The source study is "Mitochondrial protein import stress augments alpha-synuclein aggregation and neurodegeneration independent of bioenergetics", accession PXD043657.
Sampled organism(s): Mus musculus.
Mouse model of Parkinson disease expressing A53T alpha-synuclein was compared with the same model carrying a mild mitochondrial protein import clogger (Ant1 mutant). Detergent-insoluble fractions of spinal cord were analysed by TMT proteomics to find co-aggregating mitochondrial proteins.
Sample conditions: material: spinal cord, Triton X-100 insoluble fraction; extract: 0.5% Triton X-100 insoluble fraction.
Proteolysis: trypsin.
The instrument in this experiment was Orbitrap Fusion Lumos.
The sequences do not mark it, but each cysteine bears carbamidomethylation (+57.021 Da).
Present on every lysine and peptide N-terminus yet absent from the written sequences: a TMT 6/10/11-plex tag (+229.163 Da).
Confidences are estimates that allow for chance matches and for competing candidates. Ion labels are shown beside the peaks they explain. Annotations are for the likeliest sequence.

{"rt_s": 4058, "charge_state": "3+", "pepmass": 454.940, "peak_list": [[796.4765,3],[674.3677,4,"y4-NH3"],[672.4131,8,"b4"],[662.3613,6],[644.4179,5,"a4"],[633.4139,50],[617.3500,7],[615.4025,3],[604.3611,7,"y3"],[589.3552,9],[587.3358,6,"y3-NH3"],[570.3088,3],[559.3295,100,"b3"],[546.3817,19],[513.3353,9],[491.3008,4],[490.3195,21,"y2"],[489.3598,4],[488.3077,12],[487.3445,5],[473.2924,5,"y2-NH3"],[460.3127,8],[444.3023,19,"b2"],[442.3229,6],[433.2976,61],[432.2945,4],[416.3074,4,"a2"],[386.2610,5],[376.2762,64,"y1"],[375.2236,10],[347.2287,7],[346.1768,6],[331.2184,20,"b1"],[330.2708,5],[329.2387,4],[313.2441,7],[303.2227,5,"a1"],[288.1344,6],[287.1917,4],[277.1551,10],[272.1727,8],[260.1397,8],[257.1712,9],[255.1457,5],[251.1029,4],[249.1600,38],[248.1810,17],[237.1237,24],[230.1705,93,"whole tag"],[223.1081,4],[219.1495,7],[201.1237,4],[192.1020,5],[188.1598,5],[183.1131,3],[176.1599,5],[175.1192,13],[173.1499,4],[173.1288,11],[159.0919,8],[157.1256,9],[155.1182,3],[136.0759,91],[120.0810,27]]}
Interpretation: TIDLSNNK (99%)
Formula: C53[13C]8H105N13[15N]2O19; Explained intensity: 38%; Bond coverage: 7 of 7; Protein: Leucine-rich repeat-containing protein 57 (Lrrc57, Q9D1G5); Protein's organism: Mus musculus; Stretches of unproven order: none